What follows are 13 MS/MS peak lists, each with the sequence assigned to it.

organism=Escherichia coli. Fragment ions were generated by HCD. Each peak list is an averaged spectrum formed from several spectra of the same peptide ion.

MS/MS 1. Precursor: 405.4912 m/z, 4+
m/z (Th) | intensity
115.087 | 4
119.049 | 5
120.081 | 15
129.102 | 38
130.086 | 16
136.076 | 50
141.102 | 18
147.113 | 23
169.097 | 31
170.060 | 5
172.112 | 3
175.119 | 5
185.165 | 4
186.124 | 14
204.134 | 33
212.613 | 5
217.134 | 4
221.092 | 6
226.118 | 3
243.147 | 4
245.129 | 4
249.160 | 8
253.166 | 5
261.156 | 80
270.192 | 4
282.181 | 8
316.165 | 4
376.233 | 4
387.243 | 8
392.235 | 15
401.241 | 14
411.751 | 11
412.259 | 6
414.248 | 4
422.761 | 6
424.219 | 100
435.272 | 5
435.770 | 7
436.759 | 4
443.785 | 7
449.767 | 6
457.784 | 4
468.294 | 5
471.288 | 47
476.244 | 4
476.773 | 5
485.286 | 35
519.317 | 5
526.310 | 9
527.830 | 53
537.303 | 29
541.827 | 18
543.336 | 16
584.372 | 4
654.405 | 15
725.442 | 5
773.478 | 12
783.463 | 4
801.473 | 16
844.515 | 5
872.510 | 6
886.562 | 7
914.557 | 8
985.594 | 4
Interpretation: LRAANKFPAIIYGGK
Confidence: 0.99
Alternative assignments: none found
Modifications: none; Calculated monoisotopic mass: 1617.9355 Da; Cleavages seen: 11 of 14
What each peak is:
y4 424.22
y3 261.16
Imm-Y 136.08
y1-H2O 129.10
b9++ 485.29
y2 204.13
PA internal 169.10
y5 537.30
y1 147.11
PA-CO internal 141.10
b10++ 541.83
y1-NH3 130.09
b7 801.47
b7-H2O++ 392.24
Imm-F 120.08
b6 654.41
b7++ 401.24
y2-H2O 186.12
a7 773.48
b5 526.31
PAI internal 282.18
b8++ 449.77
YG internal 221.09
b2-NH3 253.17
y4++ 212.61
b9-NH3++ 476.77
FP internal 245.13
y3-H2O 243.15
FPA internal 316.17
b2 270.19
FP-CO internal 217.13
b7-H2O 783.46

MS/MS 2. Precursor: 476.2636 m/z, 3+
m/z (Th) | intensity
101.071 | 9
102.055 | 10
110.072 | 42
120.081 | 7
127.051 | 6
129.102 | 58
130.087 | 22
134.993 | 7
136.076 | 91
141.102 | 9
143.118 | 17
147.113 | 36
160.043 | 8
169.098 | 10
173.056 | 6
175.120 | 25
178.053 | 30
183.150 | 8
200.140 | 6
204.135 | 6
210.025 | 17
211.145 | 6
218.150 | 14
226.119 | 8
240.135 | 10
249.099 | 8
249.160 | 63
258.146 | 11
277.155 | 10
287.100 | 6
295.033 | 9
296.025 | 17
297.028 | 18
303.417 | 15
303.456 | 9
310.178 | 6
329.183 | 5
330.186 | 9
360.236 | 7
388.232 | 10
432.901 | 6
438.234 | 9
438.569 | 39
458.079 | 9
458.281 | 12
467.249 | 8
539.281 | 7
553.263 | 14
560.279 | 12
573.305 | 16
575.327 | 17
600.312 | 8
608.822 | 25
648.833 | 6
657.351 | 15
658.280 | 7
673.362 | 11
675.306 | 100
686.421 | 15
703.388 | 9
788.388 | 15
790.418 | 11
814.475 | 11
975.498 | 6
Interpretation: LPAGLNASQSQGKR
Confidence: 0.90
Alternative assignments: none found
Modifications: none; Calculated monoisotopic mass: 1425.7688 Da; Cleavages seen: 9 of 13
What each peak is:
y13+++ 438.57
y12++ 608.82
y1 175.12
y5 575.33
y11++ 573.31
y13++ 657.35
y7 790.42
Imm-Q 101.07
y6 703.39
a2 183.15
y12-NH3++ 600.31
y3 360.24
b2 211.15
y9 975.50
y13-NH3++ 648.83

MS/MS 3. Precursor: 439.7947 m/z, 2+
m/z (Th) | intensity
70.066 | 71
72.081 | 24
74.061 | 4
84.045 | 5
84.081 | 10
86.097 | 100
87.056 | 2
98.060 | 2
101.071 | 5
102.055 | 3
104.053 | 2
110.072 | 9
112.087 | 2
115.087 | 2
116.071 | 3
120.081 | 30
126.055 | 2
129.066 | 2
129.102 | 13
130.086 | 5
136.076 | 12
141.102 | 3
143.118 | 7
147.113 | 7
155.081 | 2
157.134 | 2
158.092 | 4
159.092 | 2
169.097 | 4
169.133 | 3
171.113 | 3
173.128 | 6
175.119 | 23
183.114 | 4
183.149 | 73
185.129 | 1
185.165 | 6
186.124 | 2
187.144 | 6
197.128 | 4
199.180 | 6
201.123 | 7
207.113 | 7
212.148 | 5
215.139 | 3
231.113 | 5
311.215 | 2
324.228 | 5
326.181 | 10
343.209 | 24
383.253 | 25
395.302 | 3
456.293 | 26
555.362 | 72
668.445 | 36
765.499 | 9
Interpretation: LPIVIPAR
Confidence: 0.99
Alternative assignments: none found
Modifications: none; Calculated monoisotopic mass: 877.5749 Da; Cleavages seen: 6 of 7
What each peak is:
Imm-L/I 86.10
a2 183.15
y5 555.36
Imm-P 70.07
y6 668.45
y4 456.29
y7++ 383.25
Imm-V 72.08
y3 343.21
y1 175.12
y3-NH3 326.18
y7 765.50
b3 324.23
PA internal 169.10
y1-NH3 158.09
PA-CO internal 141.10
Imm-R-NH3 112.09

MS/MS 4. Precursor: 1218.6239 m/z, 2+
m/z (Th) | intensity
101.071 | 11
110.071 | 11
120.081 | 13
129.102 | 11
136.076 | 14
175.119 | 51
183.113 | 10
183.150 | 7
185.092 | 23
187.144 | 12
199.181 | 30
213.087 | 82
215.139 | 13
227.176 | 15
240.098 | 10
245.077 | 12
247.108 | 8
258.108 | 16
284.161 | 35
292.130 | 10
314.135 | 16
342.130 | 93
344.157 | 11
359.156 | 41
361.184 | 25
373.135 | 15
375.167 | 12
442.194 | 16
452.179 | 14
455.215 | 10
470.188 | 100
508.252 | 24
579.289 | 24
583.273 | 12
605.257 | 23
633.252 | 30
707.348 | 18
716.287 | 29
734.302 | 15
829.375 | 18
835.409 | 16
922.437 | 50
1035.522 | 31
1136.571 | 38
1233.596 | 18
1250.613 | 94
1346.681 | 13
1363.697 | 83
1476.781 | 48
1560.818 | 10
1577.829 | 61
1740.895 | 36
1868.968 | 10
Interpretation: LLPDEQYTLLNTLSQQAFGER
Confidence: 0.99
Alternative assignments: none found
Modifications: none; Calculated monoisotopic mass: 2435.2333 Da; Cleavages seen: 16 of 20
What each peak is:
PDEQ internal 470.19
y11 1250.61
PDE internal 342.13
y12 1363.70
PD internal 213.09
y14 1577.83
y1 175.12
y8 922.44
y13 1476.78
y10 1136.57
y15 1740.90
y9 1035.52
a2 199.18
PDEQY internal 633.25
y3 361.18
y5 579.29
y4 508.25
PD-CO internal 185.09
y11-NH3 1233.60
y6 707.35
EQ internal 258.11
y7 835.41
DEQ internal 373.14
b2 227.18
PDEQYT internal 734.30
Imm-Y 136.08
Imm-F 120.08
TL internal 215.14
y12-NH3 1346.68
TL-CO internal 187.14
DE internal 245.08
y3-NH3 344.16
Imm-Q 101.07
y16 1868.97
EQ-H2O internal 240.10
LPDE internal 455.22
QY internal 292.13

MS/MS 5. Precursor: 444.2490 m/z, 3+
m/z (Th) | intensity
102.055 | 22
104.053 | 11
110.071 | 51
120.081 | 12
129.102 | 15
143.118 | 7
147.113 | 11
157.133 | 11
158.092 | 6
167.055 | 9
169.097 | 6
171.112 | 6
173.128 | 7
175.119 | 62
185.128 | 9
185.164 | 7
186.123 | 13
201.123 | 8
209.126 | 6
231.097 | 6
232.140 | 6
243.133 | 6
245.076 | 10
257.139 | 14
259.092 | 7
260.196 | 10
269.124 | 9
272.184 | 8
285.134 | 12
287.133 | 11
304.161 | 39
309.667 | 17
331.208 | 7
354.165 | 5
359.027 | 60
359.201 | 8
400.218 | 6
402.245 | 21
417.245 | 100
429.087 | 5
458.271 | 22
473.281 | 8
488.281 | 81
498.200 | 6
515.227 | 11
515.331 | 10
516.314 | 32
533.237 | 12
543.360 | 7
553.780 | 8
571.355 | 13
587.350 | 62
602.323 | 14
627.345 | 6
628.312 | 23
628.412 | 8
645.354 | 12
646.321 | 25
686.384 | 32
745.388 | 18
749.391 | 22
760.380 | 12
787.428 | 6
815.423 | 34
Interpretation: LRSTLDEVIER
Confidence: 0.99
Alternative assignments: none found
Modifications: none; Calculated monoisotopic mass: 1329.7252 Da; Cleavages seen: 7 of 10
What each peak is:
y3 417.25
y1 175.12
y2 304.16
b7 815.42
b6 686.38
y4 516.31
b4 458.27
Imm-E 102.06
b5 571.36
y5 645.35
y6 760.38
y2-NH3 287.13
a5 543.36
y5-H2O 627.35
a7 787.43
y3++ 209.13
y1-NH3 158.09
y3-NH3 400.22

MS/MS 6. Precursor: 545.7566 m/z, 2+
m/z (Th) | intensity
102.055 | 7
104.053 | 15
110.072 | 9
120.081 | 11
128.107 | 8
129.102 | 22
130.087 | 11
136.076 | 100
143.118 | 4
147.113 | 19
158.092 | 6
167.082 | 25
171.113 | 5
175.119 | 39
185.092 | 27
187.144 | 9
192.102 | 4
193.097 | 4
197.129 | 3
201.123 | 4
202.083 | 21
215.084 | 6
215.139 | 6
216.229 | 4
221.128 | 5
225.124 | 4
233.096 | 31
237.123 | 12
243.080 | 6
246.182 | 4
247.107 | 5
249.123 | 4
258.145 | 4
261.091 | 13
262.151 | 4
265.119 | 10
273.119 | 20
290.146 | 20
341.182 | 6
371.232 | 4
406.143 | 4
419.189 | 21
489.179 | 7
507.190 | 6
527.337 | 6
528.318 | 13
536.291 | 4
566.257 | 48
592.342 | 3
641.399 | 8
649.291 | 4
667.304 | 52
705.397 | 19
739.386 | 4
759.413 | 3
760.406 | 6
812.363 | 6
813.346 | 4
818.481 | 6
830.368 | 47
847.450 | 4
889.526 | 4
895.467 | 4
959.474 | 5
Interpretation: MGYM[Oxidation]QAFVK
Confidence: 0.99
Alternative assignments: none found
Modifications: oxidation on M4; Calculated monoisotopic mass: 1089.4987 Da; Cleavages seen: 5 of 8
What each peak is:
Imm-Y 136.08
y1-H2O 129.10
y1 147.11
Imm-M 104.05
y1-NH3 130.09
Imm-F 120.08
y8 959.47
y8-CH4SO 895.47
y2 246.18
y6 739.39
y5 592.34

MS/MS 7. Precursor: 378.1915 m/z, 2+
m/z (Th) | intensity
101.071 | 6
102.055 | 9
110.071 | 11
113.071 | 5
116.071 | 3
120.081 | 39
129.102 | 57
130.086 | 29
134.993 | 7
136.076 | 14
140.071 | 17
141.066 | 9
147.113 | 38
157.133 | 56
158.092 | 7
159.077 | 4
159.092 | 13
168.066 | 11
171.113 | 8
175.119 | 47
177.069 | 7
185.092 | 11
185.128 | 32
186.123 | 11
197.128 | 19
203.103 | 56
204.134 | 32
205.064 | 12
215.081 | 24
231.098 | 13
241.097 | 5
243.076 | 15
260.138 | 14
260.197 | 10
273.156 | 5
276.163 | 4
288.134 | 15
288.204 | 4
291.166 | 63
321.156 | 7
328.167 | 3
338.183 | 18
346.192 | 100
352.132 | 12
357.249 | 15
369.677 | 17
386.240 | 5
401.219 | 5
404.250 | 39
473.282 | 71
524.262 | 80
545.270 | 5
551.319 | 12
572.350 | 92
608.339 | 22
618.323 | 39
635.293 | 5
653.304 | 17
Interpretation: M[Oxidation]GFLSGK
Confidence: 0.99
Alternative assignments: none found
Modifications: oxidation on M1; Calculated monoisotopic mass: 754.3684 Da; Cleavages seen: 6 of 6
What each peak is:
prec-CH4SO++ 346.19
y3 291.17
y1-H2O 129.10
Imm-F 120.08
y4 404.25
y1 147.11
y2 204.13
y1-NH3 130.09
y6 608.34
prec-NH3++ 369.68
b3-CH4SO 288.13
b2 205.06
y5 551.32
b3 352.13
y2-H2O 186.12
b2-CH4SO 141.07
a2 177.07
b4-CH4SO 401.22
b6-CH4SO 545.27
y4-H2O 386.24
y3-H2O 273.16
y5++ 276.16

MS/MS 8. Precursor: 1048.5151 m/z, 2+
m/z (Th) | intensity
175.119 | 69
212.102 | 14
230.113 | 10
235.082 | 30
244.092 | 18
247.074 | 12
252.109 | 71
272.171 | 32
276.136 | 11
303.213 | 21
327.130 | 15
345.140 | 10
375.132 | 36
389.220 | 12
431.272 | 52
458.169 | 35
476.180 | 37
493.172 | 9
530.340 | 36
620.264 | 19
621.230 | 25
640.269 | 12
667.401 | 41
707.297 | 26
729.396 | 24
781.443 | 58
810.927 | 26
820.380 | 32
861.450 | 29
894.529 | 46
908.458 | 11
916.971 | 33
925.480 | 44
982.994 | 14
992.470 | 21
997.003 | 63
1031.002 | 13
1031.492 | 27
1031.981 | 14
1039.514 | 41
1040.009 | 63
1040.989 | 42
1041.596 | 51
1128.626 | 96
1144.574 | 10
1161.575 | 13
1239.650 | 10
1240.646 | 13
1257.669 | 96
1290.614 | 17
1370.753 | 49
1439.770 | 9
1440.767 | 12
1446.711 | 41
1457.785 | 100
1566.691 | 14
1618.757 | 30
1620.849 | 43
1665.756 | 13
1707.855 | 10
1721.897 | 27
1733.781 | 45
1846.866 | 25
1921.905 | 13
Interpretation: MDQTYSLESFLNHVQKR
Confidence: 0.99
Alternative assignments: none found
Modifications: none; Calculated monoisotopic mass: 2095.0157 Da; Cleavages seen: 16 of 16
What each peak is:
y12 1457.79
y10 1257.67
y9 1128.63
NH internal 252.11
y1 175.12
prec-NH3++ 1040.01
y6 781.44
y3 431.27
y8 1041.60
y11 1370.75
y7 894.53
y15++ 925.48
y13 1620.85
y5 667.40
prec-H2O++ 1039.51
b4 476.18
b3 375.13
y4 530.34
b4-H2O 458.17
y15-NH3++ 916.97
y14++ 861.45
y14 1721.90
y13++ 810.93
b5-H2O 621.23
y12++ 729.40
y2 303.21
DQ internal 244.09
DQT-H2O internal 327.13
y16++ 982.99
b13 1566.69
QT-H2O internal 212.10
y10-NH3 1240.65
b14 1665.76
b16 1921.91
b2 247.07
y12-NH3 1440.77
DQT internal 345.14
y10-H2O 1239.65
QT internal 230.11
y12-H2O 1439.77

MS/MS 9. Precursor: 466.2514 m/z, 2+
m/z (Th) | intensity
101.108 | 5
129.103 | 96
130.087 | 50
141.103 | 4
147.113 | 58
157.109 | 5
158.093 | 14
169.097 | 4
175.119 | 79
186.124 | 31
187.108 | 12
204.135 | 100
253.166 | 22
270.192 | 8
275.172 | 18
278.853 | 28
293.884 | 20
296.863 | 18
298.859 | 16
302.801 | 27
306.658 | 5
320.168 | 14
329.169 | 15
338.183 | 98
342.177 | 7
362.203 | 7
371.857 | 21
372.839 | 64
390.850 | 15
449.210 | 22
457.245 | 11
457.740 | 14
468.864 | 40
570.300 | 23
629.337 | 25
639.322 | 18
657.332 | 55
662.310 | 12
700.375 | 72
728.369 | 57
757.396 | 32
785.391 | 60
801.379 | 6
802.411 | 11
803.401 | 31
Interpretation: LREGNSAGK
Confidence: 0.99
Alternative assignments: none found
Modifications: none; Calculated monoisotopic mass: 930.4883 Da; Cleavages seen: 5 of 8
What each peak is:
y2 204.14
y1-H2O 129.10
a7 700.38
b8 785.39
y1 147.11
b7 728.37
b6 657.33
y1-NH3 130.09
a8 757.40
y2-H2O 186.12
a6 629.34
b5 570.30
b2-NH3 253.17
y3 275.17
b6-H2O 639.32
b6++ 329.17
prec-NH3++ 457.74
y2-NH3 187.11
y7 662.31
prec-H2O++ 457.25
b2 270.19
y4 362.20
y8-NH3 801.38
Imm-K 101.11

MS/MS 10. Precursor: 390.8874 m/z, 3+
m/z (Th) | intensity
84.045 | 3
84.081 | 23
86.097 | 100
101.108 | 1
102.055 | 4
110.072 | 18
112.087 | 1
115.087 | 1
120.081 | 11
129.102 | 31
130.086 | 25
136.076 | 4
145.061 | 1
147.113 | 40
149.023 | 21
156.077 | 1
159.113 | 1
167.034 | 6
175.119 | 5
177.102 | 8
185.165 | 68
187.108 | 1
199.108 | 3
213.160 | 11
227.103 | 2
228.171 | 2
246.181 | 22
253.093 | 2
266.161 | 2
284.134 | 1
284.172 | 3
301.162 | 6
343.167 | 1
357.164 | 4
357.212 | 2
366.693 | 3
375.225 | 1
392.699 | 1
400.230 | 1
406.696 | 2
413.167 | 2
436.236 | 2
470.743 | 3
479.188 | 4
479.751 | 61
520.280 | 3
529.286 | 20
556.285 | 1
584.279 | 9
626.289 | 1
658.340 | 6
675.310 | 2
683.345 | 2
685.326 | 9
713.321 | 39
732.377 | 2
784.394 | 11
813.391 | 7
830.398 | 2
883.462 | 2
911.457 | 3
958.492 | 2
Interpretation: LVSGRPGEEVK
Confidence: 0.99
Alternative assignments: none found
Modifications: none; Calculated monoisotopic mass: 1169.6404 Da; Cleavages seen: 8 of 10
What each peak is:
Imm-L/I 86.10
a2 185.17
y9++ 479.75
y1 147.11
y1-H2O 129.10
y1-NH3 130.09
Imm-K-NH3 84.08
y2 246.18
y10++ 529.29
b2 213.16
SGR internal 301.16
y6 658.34
Imm-E 102.06
Imm-E-H2O 84.05
y9-H2O++ 470.74
y10-H2O++ 520.28
y2-H2O 228.17
y9 958.49
PGEE internal 413.17
y8++ 436.24
b4 357.21
VSGR internal 400.23
Imm-R-NH3 112.09
SG internal 145.06
y3 375.23
Imm-K 101.11
VS internal 187.11
VS-CO internal 159.11

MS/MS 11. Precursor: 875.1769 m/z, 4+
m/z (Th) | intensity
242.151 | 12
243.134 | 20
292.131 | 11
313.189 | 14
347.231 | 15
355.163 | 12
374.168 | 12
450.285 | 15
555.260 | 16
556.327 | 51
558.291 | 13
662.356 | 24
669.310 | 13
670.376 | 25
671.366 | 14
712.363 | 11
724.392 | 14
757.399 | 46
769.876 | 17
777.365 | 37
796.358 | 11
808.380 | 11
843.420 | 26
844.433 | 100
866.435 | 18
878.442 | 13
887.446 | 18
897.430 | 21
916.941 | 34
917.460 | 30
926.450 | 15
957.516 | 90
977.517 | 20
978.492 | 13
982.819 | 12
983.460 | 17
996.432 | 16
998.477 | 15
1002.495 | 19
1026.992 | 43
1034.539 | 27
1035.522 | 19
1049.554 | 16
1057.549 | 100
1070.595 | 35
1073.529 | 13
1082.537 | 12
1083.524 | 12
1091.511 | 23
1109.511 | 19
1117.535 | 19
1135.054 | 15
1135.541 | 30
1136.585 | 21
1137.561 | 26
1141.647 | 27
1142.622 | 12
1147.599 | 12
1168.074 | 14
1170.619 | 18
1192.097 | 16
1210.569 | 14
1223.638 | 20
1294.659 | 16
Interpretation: LTKPEQLTGFNSEGYFFDEASSSNGELVFKR
Confidence: 0.90
Alternative assignments: none found
Modifications: none; Calculated monoisotopic mass: 3496.6787 Da; Cleavages seen: 14 of 30
What each peak is:
y18++ 1026.99
y16++ 916.94
y20++ 13C 1135.54
y15++ 843.42
y19++ 1091.51
y10 1136.59
y11 1223.64
y14++ 769.88
y9 1049.55
y12 1294.66
y17++ 998.48
y3 450.29
y20++ 1135.05
b10++ 558.29
PEQ internal 355.16
y19-H2O++ 1082.54
y13++ 712.36

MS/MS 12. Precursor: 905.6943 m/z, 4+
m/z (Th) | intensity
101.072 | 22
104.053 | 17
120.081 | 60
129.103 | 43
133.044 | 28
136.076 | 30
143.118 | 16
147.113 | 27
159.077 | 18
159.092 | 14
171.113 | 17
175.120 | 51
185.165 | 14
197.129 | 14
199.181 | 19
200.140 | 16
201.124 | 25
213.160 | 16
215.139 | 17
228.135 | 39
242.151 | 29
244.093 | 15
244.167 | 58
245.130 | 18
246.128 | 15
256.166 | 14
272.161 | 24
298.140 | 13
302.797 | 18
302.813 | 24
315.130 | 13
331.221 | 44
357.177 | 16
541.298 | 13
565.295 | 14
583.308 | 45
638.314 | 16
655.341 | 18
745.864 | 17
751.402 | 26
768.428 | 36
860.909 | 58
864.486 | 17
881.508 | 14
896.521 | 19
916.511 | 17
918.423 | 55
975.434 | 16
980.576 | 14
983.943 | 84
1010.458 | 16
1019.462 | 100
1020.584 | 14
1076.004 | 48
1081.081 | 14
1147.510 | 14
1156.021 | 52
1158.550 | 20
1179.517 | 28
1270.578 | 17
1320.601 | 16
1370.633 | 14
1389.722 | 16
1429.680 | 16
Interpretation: LNEALNILVTDIC[Carbamidomethyl]LAMDTEVC[Carbamidomethyl]SVYLADHDRR
Confidence: 0.99
Alternative assignments: none found
Modifications: carbamidomethylation on C13 and carbamidomethylation on C21; Calculated monoisotopic mass: 3618.7480 Da; Cleavages seen: 17 of 30
What each peak is:
y17++ 1019.46
y16++ 983.94
y14++ 860.91
y15++ 918.42
y19++ 1156.02
y1 175.12
y18++ 1076.00
y4 583.31
y2 331.22
b2 228.14
b7 768.43
Imm-Y 136.08
Imm-C(cam) 133.04
b7-NH3 751.40
VT internal 201.12
b6 655.34
Imm-M 104.05
y12++ 745.86
b8-NH3 864.49
y16-NH3++ 975.43
b6-NH3 638.31
y17-H2O++ 1010.46
y22++ 1320.60
LV internal 213.16
a2 200.14
b3 357.18
NE internal 244.09
LV-CO internal 185.17
y4-H2O 565.30
b8 881.51
b9 980.58
y19-NH3++ 1147.51
b5 541.30
NEA internal 315.13

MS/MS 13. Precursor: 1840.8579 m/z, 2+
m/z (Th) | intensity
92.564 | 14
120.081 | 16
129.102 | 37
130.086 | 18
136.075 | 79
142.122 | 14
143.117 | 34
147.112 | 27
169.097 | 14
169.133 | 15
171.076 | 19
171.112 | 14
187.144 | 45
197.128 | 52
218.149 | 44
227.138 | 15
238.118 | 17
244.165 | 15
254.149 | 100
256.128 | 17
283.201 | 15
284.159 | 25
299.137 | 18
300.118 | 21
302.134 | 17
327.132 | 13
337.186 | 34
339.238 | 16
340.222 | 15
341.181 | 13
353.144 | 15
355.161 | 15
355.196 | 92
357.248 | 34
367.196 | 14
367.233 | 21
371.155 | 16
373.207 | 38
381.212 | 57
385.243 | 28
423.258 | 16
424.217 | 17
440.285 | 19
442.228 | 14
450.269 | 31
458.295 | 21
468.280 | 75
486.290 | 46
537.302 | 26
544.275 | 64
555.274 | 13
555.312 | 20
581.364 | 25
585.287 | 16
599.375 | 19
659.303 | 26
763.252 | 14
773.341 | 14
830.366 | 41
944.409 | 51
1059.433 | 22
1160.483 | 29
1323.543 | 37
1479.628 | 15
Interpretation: LTGITLSTEAATDTGGTNPASIEGVYTDNGNDYYAK
Confidence: 0.90
Alternative assignments: none found
Modifications: none; Calculated monoisotopic mass: 3679.7013 Da; Cleavages seen: 15 of 35
What each peak is:
b3-H2O 254.15
Imm-Y 136.08
b5-H2O 468.28
y4 544.28
y3 381.21
b2-H2O 197.13
y8 944.41
b5 486.29
a2 187.14
y2 218.15
y7 830.37
TGIT internal 373.21
y11 1323.54
y1-H2O 129.10
GI-CO internal 143.12
a4 357.25
y10 1160.48
b4 385.24
y1 147.11
y5 659.30
b6-H2O 581.36
y9 1059.43
a5 458.30
b4-H2O 367.23
b6 599.38
y1-NH3 130.09
YY-CO internal 299.14
PAS-H2O internal 238.12
TEA internal 302.13
PAS internal 256.13
y13 1479.63
a3 244.17
y6 773.34
PA internal 169.10
GI internal 171.11
PASIEG internal 555.27
YY internal 327.13